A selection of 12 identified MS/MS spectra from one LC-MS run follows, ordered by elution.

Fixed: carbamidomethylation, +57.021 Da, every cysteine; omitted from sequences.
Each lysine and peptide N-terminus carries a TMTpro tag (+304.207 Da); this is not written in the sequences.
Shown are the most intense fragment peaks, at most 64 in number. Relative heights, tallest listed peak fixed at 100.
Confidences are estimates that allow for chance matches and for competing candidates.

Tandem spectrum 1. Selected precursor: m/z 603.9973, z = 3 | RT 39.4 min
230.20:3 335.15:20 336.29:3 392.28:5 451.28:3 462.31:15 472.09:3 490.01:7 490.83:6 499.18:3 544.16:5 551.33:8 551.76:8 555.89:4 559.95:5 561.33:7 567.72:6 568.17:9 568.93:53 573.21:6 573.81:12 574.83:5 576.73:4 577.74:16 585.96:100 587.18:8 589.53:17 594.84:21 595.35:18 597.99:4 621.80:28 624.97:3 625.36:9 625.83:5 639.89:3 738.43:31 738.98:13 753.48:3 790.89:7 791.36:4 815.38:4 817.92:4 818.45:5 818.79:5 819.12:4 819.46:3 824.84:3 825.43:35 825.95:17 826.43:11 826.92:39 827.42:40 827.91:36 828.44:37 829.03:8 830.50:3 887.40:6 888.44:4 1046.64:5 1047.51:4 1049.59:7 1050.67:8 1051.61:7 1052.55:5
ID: GKEGPATPECR (prob. 0.90)
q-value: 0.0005
Protein's organism: Streptomyces formicae
Peak identities: 335.15 is y_2, 462.31 is b_3 2+, 561.33 is y_4, 625.36 is b_7 2+, 738.43 is b_9 2+, 818.45 is b_10 2+, 830.50 is y_7, 887.40 is y_8, 888.44 is y_8 13C

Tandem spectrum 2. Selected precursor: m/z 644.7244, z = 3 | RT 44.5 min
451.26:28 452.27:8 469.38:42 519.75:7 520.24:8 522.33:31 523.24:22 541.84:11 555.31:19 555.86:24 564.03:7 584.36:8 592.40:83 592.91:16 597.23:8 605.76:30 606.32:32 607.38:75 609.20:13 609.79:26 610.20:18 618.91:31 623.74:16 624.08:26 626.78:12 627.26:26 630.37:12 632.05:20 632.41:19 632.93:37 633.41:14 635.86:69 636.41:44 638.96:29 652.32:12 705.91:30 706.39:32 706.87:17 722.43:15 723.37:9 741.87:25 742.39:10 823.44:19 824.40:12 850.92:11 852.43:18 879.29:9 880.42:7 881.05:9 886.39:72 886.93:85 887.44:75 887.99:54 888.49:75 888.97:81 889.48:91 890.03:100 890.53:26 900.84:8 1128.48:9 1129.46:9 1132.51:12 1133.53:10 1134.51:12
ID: KAETATAEAK (prob. 0.90)
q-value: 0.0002
Protein's organism: Streptomyces formicae
Peak identities: 451.26 is y_1, 452.27 is y_1 13C, 469.38 is b_3 2+, 519.75 is b_4 2+, 522.33 is y_2, 555.31 is b_5 2+, 606.32 is b_6 2+, 638.96 is precursor-H2O 3+, 706.39 is b_8 2+, 722.43 is y_4, 723.37 is y_4 13C, 823.44 is y_5, 824.40 is y_5 13C

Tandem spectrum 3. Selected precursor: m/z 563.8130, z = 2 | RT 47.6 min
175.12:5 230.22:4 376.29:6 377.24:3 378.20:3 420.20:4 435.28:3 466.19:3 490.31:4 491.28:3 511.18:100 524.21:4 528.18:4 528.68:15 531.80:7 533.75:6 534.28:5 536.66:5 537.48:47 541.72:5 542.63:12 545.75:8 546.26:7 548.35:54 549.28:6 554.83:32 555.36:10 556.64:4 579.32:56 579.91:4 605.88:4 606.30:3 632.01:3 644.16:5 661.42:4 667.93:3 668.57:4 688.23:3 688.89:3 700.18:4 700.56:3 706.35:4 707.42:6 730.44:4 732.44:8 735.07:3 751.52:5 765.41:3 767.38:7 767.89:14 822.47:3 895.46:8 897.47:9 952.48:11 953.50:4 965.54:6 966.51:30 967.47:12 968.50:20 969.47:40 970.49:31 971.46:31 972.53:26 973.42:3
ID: GADLAYGR (prob. 0.99)
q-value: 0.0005
Protein's organism: Streptomyces formicae
Peak identities: 175.12 is y_1, 378.20 is y_3-NH3, 466.19 is y_4, 548.35 is b_3, 549.28 is b_3 13C, 554.83 is precursor-H2O 2+, 579.32 is y_5, 661.42 is b_4, 732.44 is b_5, 765.41 is y_7, 895.46 is b_6, 952.48 is b_7, 953.50 is b_7 13C

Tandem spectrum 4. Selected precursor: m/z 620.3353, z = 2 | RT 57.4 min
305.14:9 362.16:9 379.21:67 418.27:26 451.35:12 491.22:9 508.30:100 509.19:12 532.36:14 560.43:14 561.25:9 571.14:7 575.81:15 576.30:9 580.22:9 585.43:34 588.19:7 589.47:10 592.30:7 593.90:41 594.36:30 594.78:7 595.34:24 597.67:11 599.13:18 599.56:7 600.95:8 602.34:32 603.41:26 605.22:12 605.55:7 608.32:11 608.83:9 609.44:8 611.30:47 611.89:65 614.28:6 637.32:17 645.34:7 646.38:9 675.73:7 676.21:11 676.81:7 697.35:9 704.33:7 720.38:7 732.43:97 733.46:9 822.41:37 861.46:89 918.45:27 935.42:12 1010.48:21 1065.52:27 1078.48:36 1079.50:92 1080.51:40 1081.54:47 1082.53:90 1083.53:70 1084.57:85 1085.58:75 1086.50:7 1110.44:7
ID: LNAEEGFR (prob. 0.99)
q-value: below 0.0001
Protein's organism: Streptomyces formicae
Peak identities: 305.14 is y_2-NH3, 362.16 is y_3-NH3, 379.21 is y_3, 418.27 is b_1, 491.22 is y_4-NH3, 508.30 is y_4, 509.19 is y_4 13C, 532.36 is b_2, 585.43 is b_3-H2O, 603.41 is b_3, 611.30 is precursor-H2O 2+, 637.32 is y_5, 704.33 is a_4, 732.43 is b_4, 733.46 is b_4 13C, 822.41 is y_7, 861.46 is b_5, 918.45 is b_6, 1065.52 is b_7

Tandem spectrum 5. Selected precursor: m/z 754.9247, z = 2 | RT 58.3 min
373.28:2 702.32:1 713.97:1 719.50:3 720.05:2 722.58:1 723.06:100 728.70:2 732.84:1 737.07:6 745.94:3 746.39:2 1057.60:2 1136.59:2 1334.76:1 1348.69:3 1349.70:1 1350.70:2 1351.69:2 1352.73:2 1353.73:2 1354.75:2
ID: M(ox)VALQGTDVVR (prob. 0.90)
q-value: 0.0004
Protein's organism: Streptomyces formicae
Peak identities: 373.28 is y_3, 745.94 is precursor-H2O 2+, 1136.59 is b_8, 1334.76 is b_10

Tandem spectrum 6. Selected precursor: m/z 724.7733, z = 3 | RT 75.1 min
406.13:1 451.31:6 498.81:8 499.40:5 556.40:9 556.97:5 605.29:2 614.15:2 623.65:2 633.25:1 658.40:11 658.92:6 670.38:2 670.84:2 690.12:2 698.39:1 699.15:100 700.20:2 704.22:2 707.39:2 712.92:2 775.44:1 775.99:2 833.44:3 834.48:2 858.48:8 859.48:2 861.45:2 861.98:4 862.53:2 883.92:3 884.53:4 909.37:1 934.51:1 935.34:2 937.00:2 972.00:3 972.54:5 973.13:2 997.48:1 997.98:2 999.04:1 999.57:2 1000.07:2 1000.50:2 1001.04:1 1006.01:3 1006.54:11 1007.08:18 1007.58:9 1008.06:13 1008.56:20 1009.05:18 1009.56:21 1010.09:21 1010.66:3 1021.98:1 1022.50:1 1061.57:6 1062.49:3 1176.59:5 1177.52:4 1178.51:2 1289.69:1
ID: TGGLAELDDLKK (prob. 0.90)
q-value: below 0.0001
Protein's organism: Streptomyces formicae
Peak identities: 451.31 is y_1, 498.81 is y_3 2+, 556.40 is y_4 2+, 670.38 is y_6 2+, 833.44 is b_6, 834.48 is b_6 13C, 861.45 is b_11 2+, 1061.57 is b_8, 1062.49 is b_8 13C, 1176.59 is b_9, 1177.52 is b_9 13C

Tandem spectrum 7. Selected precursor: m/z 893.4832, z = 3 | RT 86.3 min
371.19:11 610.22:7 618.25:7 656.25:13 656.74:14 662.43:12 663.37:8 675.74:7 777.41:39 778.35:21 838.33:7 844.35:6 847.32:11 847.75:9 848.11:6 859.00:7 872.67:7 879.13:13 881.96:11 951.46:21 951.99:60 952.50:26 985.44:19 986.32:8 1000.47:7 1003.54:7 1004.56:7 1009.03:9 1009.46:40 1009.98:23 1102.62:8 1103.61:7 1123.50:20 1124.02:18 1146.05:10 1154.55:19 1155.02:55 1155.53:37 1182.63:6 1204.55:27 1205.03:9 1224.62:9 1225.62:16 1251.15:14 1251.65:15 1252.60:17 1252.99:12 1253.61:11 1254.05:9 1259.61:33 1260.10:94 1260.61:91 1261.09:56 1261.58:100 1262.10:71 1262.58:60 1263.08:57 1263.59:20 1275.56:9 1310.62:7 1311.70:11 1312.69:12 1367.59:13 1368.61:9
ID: ELDDLLVNYTGRPSSLTEVPR (prob. 0.90)
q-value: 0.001
Protein's organism: Streptomyces formicae
Peak identities: 371.19 is y_3, 662.43 is b_3, 777.41 is b_4, 778.35 is b_4 13C, 847.32 is b_12 2+, 951.99 is y_17 2+, 985.44 is y_9, 986.32 is y_9 13C, 1003.54 is b_6, 1009.46 is y_18 2+, 1102.62 is b_7, 1103.61 is b_7 13C, 1155.02 is b_18 2+, 1204.55 is b_19 2+, 1252.60 is b_20 2+

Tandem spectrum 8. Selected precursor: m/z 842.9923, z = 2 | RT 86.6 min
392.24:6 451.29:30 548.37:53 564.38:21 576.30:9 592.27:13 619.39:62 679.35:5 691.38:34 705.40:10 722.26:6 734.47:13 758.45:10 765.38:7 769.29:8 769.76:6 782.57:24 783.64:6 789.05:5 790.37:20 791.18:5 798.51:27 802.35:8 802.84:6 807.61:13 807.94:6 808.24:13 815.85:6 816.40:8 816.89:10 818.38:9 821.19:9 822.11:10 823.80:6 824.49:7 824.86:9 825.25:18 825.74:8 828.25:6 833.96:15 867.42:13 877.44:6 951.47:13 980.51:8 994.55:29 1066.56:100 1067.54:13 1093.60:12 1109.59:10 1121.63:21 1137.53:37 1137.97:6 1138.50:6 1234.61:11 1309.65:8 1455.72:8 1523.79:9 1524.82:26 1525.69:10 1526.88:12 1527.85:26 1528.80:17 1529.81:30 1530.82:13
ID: SALDFLDAPK (prob. 0.99)
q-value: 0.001
Peak identities: 392.24 is b_1, 451.29 is y_1, 548.37 is y_2 or a_3, 576.30 is b_3, 619.39 is y_3, 691.38 is b_4, 734.47 is y_4, 833.96 is precursor-H2O 2+, 951.47 is b_6, 994.55 is y_6, 1066.56 is b_7, 1067.54 is b_7 13C, 1109.59 is y_7, 1137.53 is b_8, 1234.61 is b_9

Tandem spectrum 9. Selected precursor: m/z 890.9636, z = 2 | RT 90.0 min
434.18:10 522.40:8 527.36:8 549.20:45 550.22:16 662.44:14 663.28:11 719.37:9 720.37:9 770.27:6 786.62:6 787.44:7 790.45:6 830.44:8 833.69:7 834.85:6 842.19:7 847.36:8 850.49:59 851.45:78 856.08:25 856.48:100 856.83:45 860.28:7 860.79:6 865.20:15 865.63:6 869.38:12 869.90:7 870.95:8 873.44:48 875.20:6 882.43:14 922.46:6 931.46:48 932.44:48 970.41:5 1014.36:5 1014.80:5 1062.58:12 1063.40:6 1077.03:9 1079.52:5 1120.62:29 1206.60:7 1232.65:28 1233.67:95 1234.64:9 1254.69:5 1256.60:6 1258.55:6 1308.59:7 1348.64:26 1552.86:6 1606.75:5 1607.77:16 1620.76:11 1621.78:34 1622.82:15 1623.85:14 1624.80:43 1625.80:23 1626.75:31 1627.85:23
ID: EDLGPDFQTWLR (prob. 0.99)
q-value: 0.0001
Protein's organism: Streptomyces formicae
Peak identities: 434.18 is b_1, 549.20 is b_2, 550.22 is b_2 13C, 662.44 is b_3, 719.37 is b_4, 850.49 is y_6, 931.46 is b_6, 1062.58 is y_8, 1063.40 is y_8 13C, 1206.60 is b_8, 1232.65 is y_10, 1606.75 is b_11

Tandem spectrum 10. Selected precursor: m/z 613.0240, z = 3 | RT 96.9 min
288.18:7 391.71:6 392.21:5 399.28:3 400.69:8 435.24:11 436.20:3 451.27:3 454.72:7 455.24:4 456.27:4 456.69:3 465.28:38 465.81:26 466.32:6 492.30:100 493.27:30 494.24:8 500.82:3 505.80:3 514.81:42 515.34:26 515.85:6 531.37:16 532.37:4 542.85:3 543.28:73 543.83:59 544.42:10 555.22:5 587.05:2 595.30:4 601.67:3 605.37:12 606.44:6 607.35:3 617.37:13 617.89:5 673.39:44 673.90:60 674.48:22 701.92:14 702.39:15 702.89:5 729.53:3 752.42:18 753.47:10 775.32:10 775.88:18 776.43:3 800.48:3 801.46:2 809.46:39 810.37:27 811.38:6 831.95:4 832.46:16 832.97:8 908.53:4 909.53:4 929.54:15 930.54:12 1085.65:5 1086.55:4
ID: LLPTAEVGFLGM(ox)IR (prob. 0.99)
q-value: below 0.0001
Protein's organism: Streptomyces formicae
Peak identities: 288.18 is y_2, 435.24 is y_3, 436.20 is y_3 13C, 454.72 is y_8 2+, 465.28 is b_6 2+, 492.30 is y_4, 493.27 is y_4 13C, 505.80 is b_7-H2O 2+, 514.81 is b_7 2+, 531.37 is b_2, 532.37 is b_2 13C, 543.28 is b_8 2+, 605.37 is y_5, 606.44 is y_5 13C, 673.90 is b_10 2+, 702.39 is b_11 2+, 729.53 is b_4, 752.42 is y_6, 753.47 is y_6 13C, 775.88 is b_12 2+, 800.48 is b_5, 809.46 is y_7, 832.46 is b_13 2+, 908.53 is y_8, 929.54 is b_6, 930.54 is b_6 13C, 1085.65 is b_8, 1086.55 is b_8 13C

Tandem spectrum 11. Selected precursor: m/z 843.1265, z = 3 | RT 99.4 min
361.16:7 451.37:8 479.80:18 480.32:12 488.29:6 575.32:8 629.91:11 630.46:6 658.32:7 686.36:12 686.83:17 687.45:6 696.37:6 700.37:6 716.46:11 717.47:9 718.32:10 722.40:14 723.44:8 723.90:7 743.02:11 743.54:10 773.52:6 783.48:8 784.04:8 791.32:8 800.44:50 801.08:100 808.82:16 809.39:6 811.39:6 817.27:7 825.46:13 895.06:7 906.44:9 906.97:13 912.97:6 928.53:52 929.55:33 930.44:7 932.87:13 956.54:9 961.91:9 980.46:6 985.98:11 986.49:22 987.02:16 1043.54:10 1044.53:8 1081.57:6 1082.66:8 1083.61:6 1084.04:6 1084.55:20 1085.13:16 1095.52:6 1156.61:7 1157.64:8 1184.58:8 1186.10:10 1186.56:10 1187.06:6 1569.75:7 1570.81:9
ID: VRPVSDWNLLDPDIIEWR (prob. 0.90)
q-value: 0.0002
Peak identities: 361.16 is y_2, 479.80 is b_6 2+, 629.91 is b_8 2+, 686.83 is b_9 2+, 716.46 is y_5, 743.02 is b_10 2+, 800.44 is b_11 2+, 825.46 is b_5-H2O, 906.97 is b_13 2+, 928.53 is y_7, 929.55 is y_7 13C, 1043.54 is y_8, 1044.53 is y_8 13C, 1084.55 is b_16 2+, 1156.61 is y_9, 1569.75 is y_12

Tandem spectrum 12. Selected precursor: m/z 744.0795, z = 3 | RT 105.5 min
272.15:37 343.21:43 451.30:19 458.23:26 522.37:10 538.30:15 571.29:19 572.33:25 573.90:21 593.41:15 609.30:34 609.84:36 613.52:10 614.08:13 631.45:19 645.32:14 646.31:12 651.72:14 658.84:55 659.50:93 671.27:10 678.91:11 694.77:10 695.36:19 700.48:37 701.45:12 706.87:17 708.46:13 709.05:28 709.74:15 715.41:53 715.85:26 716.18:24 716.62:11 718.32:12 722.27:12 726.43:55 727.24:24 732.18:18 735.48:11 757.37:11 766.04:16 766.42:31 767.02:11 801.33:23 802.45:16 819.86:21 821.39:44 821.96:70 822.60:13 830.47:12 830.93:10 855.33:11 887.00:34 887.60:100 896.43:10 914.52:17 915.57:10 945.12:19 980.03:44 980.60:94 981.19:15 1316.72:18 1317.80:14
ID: GAVEATEIAAVLTELDAPR (prob. 0.90)
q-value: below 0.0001
Protein's organism: Streptomyces formicae
Peak identities: 272.15 is y_2, 343.21 is y_3, 458.23 is y_4, 571.29 is y_5, 573.90 is b_9 2+, 609.30 is b_10 2+, 658.84 is b_11 2+, 700.48 is y_6, 701.45 is y_6 13C, 715.41 is b_12 2+, 766.42 is b_13 2+, 801.33 is y_7, 802.45 is y_7 13C, 821.39 is b_14-H2O 2+, 830.47 is b_14 2+, 887.00 is b_15 2+, 896.43 is y_8-H2O, 914.52 is y_8, 915.57 is y_8 13C, 980.03 is b_17 2+, 1316.72 is b_11, 1317.80 is b_11 13C

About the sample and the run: In terms of species, the sample is from Streptomyces formicae. Sample conditions: material: whole-cell biomass; medium: SFM agar; time: 5 days growth. The sample was digested using trypsin. Fragmentation was carried out by CID, with Orbitrap Eclipse as the instrument. Low-resolution MS/MS; allow 0.5 m/z on fragment masses.